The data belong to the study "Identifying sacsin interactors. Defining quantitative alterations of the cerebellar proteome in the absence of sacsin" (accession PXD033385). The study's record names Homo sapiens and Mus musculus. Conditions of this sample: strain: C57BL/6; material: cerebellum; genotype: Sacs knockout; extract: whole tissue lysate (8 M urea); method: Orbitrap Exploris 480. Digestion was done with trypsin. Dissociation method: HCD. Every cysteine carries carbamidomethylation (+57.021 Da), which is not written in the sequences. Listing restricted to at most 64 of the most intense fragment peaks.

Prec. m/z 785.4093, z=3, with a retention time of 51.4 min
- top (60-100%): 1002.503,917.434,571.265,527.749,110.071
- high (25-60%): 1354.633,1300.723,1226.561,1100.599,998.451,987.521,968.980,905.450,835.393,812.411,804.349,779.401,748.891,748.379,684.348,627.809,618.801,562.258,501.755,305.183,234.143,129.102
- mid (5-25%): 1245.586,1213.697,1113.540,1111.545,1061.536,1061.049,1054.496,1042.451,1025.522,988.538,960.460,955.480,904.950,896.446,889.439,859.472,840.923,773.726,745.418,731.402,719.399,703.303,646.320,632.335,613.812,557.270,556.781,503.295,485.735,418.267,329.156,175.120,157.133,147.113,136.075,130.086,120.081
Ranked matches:
1) RGDTSGETLHSLIQQGQQIASK (secure)
Mods: none; Calculated monoisotopic mass: 2353.1986 Da; Explained intensity: 66%; Bonds covered: 16 of 21; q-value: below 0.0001; Observed mass: 2353.206 Da; Order taken from the database: R1-D3, T4-E7
Peak labels: imm. H (110.07) | y1-18 (129.10) | y1-17 (130.09) | y1 (147.11) | y2 (234.14) | y3 (305.18) | b3 (329.16) | y4 (418.27) | b10^2 (527.75) | b11-18^2 (562.26) | b11^2 (571.27) | b12-18^2 (618.80) | b12^2 (627.81) | b13^2 (684.35) | b7 (703.30) | y13^2 (719.40) | y7 (731.40) | b14^2 (748.38) | precursor-18^3 (779.40) | b8 (804.35) | b15^2 (812.41) | b16^2 (840.92) | y8 (859.47) | a9 (889.44) | b17-17^2 (896.45) | b17^2 (904.95) | b9 (917.43) | b18-17^2 (960.46) | b18^2 (968.98) | y9 (987.52) | b19^2 (1025.52) | b10 (1054.50) | b20^2 (1061.05) | y10 (1100.60) | y11 (1213.70) | y12 (1300.72)